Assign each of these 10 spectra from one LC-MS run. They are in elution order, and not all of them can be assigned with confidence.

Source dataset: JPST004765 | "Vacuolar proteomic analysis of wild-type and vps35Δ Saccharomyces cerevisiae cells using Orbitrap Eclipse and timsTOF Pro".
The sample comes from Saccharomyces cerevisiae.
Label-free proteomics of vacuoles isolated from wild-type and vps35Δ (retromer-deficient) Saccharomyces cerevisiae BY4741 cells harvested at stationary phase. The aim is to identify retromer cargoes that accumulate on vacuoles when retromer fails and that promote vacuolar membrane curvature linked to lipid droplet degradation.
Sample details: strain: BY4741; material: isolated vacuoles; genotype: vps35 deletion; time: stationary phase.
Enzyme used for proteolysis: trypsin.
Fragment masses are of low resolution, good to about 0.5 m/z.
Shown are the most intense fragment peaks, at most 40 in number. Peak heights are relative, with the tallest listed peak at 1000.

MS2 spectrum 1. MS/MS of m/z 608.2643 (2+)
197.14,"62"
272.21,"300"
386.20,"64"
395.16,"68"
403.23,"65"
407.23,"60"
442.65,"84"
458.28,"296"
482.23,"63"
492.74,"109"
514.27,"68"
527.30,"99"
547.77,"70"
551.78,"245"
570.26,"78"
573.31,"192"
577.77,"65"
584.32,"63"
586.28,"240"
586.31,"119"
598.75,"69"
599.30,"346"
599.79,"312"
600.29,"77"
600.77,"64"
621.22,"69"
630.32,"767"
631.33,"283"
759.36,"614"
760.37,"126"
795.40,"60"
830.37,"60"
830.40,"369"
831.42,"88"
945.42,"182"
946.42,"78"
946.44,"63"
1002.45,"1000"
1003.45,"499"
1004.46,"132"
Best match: NVGDAEGN[+0.9840]GEPR
Est. probability: 98%
Other possibilities: -
Mods: deamidation on N8 | Theoretical neutral mass: 1214.5164 Da | Precursor mass error: -1.9 ppm | Backbone bonds with an ion: 8 of 11 | From protein: Phospholipid-transporting ATPase DRS2 (DRS2, P39524) | Stretches of unproven order: N1-V2, G9-E10, P11-R12
Interpreted peaks: y(2) = 272.21, y(4) = 458.28, y(5) = 573.31, y(6) = 630.32, y(7) = 759.36, y(8) = 830.40, y(9) = 945.42, y(10) = 1002.45, b(4) = 386.20, b(6) = 586.28, y(10)-H2O(2+) = 492.74, b(2)-NH3 = 197.14, precursor-H2O(2+) = 599.30, y(6)+i = 631.33, y(7)+i = 760.37, y(8)+i = 831.42, y(9)+i = 946.42, y(10)+i = 1003.45

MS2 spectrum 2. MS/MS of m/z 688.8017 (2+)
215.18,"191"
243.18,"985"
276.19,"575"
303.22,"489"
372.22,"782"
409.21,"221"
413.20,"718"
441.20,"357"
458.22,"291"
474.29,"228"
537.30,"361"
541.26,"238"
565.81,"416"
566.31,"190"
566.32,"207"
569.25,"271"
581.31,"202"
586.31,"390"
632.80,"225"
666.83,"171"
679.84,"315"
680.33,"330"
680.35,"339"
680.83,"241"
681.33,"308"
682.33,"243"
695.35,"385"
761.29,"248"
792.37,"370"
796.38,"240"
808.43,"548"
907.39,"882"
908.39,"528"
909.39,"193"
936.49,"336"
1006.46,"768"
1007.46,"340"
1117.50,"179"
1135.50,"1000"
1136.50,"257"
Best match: MN[+0.9840]GHQLNYDQR
Est. probability: 99%
Other possibilities: -
Mods: deamidation on N2 | Theoretical neutral mass: 1375.5939 Da | Precursor mass error: -3.7 ppm | Backbone bonds with an ion: 7 of 10 | From protein: Uncharacterized protein YMR160W (YMR160W, Q03823) | Stretches of unproven order: M1-N2, Y8-D9, Q10-R11
Interpreted peaks: y(2) = 303.22, y(4) = 581.31, y(5) = 695.35, y(6) = 808.43, y(7) = 936.49, y(8)(2+) = 537.30, y(9)(2+) = 565.81, b(4) = 441.20, b(5) = 569.25, b(6) = 682.33, b(7) = 796.38, a(3) = 276.19, a(4) = 413.20, a(5) = 541.26, precursor-H2O(2+) = 679.84

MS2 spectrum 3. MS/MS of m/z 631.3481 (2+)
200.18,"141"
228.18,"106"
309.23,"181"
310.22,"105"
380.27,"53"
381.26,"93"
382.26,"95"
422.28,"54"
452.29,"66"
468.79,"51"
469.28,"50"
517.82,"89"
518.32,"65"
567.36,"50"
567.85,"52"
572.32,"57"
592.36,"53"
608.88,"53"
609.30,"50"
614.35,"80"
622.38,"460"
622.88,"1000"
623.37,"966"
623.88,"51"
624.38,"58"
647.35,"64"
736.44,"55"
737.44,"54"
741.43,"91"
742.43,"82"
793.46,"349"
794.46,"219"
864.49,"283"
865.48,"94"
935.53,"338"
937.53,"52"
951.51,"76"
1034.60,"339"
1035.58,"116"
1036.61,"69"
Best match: QVVAAGK[+57.0215]EGAFK
Est. probability: 70%
Other possibilities: -
Interpreted peaks: y(4) = 422.28, y(6) = 736.44, y(7) = 793.46, y(8) = 864.49, y(9) = 935.53, y(10) = 1034.60, y(10)(2+) = 517.82, y(11)(2+) = 567.36, b(2) = 228.18, b(5) = 469.28, b(3)-H2O = 309.23, b(4)-H2O = 380.27, b(4)-NH3 = 381.26, b(5)-NH3 = 452.29, b(10)-NH3 = 951.51, a(2) = 200.18, precursor-H2O(2+) = 622.38, y(7)+i = 794.46, y(8)+i = 865.48, y(10)+i = 1035.58

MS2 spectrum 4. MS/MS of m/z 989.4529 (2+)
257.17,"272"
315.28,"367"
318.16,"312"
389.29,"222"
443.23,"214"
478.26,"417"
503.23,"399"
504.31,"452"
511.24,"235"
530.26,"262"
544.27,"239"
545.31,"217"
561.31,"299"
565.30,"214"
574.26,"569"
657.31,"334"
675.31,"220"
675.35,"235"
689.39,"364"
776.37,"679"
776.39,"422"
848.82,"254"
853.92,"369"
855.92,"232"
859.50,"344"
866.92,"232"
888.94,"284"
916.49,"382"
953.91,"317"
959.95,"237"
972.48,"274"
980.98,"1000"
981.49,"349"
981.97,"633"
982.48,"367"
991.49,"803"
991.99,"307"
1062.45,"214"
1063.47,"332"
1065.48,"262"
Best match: AANMDATTNGN[+0.9840]GGINADTIR
Est. probability: 50%
Other possibilities: AANMDATTN[+0.9840]GNGGINADTIR (40%)
The peaks do not settle the modification site.
From protein: Protein ASI2 (ASI2, P53895)
Interpreted peaks (best match): y(3) = 389.29, y(4) = 504.31, y(6) = 689.39, y(8) = 859.50, y(9) = 916.49, y(19)(2+) = 953.91, b(3) = 257.17, b(5) = 503.23, b(6) = 574.26, b(7) = 675.35, b(8) = 776.37, b(11) = 1062.45, b(7)-H2O = 657.31

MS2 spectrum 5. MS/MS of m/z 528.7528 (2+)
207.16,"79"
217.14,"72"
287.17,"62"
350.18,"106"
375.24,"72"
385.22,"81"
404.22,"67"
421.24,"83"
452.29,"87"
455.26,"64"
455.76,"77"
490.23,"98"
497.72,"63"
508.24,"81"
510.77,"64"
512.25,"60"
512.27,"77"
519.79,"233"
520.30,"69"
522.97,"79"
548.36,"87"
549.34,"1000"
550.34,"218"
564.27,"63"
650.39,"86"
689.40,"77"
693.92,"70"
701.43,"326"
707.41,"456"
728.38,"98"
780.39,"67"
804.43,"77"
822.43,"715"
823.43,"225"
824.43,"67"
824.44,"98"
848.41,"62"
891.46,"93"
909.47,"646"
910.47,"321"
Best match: FSN[+0.9840]GTPFGTK
Est. probability: 99%
Other possibilities: -
Mods: deamidation on N3 | Theoretical neutral mass: 1055.4924 Da | Precursor mass error: -1.3 ppm | Backbone bonds with an ion: 6 of 9 | From protein: Target of rapamycin complex 1 subunit KOG1 (KOG1, P38873) | Stretches of unproven order: F7-K10
Interpreted peaks: y(4) = 452.29, y(5) = 549.34, y(6) = 650.39, y(7) = 707.41, y(8) = 822.43, y(9) = 909.47, y(9)(2+) = 455.26, b(3) = 350.18, b(5) = 508.24, y(3)-H2O = 287.17, y(7)-H2O = 689.40, y(8)-H2O = 804.43, y(9)-H2O = 891.46, b(2)-H2O = 217.14, b(5)-H2O = 490.23, a(2) = 207.16, precursor-H2O(2+) = 519.79, y(5)+i = 550.34, y(8)+i = 823.43

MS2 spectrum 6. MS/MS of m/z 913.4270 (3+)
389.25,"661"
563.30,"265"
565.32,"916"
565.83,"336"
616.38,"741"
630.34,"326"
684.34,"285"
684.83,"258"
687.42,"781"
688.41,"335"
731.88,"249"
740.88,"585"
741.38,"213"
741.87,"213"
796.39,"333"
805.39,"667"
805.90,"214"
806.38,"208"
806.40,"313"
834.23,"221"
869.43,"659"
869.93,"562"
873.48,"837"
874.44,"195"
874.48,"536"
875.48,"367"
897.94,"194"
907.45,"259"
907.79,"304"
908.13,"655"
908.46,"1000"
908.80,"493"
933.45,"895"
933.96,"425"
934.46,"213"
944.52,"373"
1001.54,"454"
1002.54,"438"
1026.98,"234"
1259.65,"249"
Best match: ADYGRPSLDYDNLEQGAGEANIVDR
Est. probability: 90%
Other possibilities: -
Mods: none | Theoretical neutral mass: 2737.2580 Da | Precursor mass error: +0.4 ppm | Backbone bonds with an ion: 10 of 24 | From protein: Phospholipid-transporting ATPase DNF1 (DNF1, P32660) | Stretches of unproven order: A1-R5, P6-N12, G18-E19, N21-I22, V23-R25
Interpreted peaks: y(3) = 389.25, y(5) = 616.38, y(6) = 687.42, y(8) = 873.48, y(9) = 944.52, y(10) = 1001.54, y(11)(2+) = 565.32, b(5) = 563.30, b(12)(2+) = 684.34, b(13)(2+) = 740.88, b(14)(2+) = 805.39, b(15)(2+) = 869.43, b(16)(2+) = 897.94, b(17)(2+) = 933.45, b(13)-H2O(2+) = 731.88, precursor-H2O(3+) = 907.79, y(6)+i = 688.41, y(8)+i = 874.44

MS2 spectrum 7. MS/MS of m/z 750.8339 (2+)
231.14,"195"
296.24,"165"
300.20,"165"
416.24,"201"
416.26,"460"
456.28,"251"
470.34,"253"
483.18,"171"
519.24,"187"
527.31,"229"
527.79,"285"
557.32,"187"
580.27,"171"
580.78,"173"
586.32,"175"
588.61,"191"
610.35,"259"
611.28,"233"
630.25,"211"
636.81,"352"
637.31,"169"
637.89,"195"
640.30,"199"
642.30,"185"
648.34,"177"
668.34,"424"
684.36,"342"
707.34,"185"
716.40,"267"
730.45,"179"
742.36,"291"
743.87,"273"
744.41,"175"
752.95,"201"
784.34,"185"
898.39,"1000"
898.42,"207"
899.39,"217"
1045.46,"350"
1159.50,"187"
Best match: DLLNFN[+0.9840]DDHPDGK
Est. probability: 60%
Other possibilities: -
Interpreted peaks: y(4) = 416.26, y(6) = 668.34, y(8) = 898.39, y(9) = 1045.46, y(10) = 1159.50, y(10)(2+) = 580.27, y(11)(2+) = 636.81, b(4) = 456.28, y(12)-H2O(2+) = 684.36, b(5)-NH3 = 586.32

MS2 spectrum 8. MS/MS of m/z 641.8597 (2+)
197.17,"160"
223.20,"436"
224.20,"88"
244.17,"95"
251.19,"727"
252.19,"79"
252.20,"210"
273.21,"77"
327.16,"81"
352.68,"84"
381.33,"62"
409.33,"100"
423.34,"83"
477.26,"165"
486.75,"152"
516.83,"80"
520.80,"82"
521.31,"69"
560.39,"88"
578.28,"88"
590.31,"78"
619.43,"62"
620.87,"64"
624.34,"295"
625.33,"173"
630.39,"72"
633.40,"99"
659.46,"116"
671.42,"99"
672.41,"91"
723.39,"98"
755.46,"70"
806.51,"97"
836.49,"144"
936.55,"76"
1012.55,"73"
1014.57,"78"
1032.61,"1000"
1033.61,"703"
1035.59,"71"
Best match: HLPVLVFNTN[+0.9840]K
Est. probability: 70%
Other possibilities: HLPVLVFN[+0.9840]TNK (30%)
The peaks do not settle the modification site.
From protein: Vacuolar transporter chaperone complex subunit 4 (VTC4, P47075)
Interpreted peaks (best match): y(4) = 477.26, y(5) = 624.34, y(6) = 723.39, y(7) = 836.49, y(9) = 1032.61, y(9)(2+) = 516.83, b(2) = 251.19, b(5) = 560.39, b(6) = 659.46, b(7) = 806.51, y(2)-H2O = 244.17, y(9)-H2O = 1014.57, a(2) = 223.20, y(9)+i = 1033.61

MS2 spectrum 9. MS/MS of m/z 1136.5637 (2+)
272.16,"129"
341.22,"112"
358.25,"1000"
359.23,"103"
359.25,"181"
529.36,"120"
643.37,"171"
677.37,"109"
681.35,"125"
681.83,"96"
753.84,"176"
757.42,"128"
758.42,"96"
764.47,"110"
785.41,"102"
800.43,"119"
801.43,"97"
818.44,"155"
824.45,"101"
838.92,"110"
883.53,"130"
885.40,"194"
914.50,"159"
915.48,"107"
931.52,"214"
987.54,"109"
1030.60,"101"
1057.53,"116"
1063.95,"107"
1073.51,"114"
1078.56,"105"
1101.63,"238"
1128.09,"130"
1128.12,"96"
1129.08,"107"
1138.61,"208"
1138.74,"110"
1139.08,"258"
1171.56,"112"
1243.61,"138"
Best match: FLNNDTLLVAGGGGEGNN[+0.9840]GIPNK
Est. probability: 45%
Other possibilities: FLNNDTLLVAGGGGEGNNGIPN[+0.9840]K (15%)
The peaks do not settle the modification site.
Interpreted peaks (best match): y(3) = 358.25, y(6) = 643.37, y(7) = 757.42, y(11) = 1057.53, y(11)(2+) = 529.36, y(13) = 1171.56, b(7) = 818.44, b(8) = 931.52, b(9) = 1030.60, b(10) = 1101.63, y(3)-NH3 = 341.22, b(7)-H2O = 800.43, b(8)-NH3 = 914.50, a(6) = 677.37, y(3)+i = 359.23, b(8)-NH3+i = 915.48

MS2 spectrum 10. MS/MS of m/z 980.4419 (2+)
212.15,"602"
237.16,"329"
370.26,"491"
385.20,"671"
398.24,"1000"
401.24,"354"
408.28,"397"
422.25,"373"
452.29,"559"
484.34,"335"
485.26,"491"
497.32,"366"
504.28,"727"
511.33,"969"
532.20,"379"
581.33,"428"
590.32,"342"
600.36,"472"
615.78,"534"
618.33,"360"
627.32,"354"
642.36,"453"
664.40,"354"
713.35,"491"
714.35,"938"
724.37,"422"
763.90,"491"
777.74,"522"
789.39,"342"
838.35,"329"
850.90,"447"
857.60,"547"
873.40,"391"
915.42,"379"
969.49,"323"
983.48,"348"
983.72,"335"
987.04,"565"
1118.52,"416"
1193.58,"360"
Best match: PNSVISEDYLEPMM[+15.9949]YR
Est. probability: 50%
Other possibilities: PNSVISEDYLEPM[+15.9949]MYR (25%)
The peaks do not settle the modification site.
Interpreted peaks (best match): y(3) = 485.26, y(5) = 713.35, y(8) = 1118.52, b(2) = 212.15, b(4) = 398.24, b(5) = 511.33, b(6)-NH3 = 581.33, a(4) = 370.26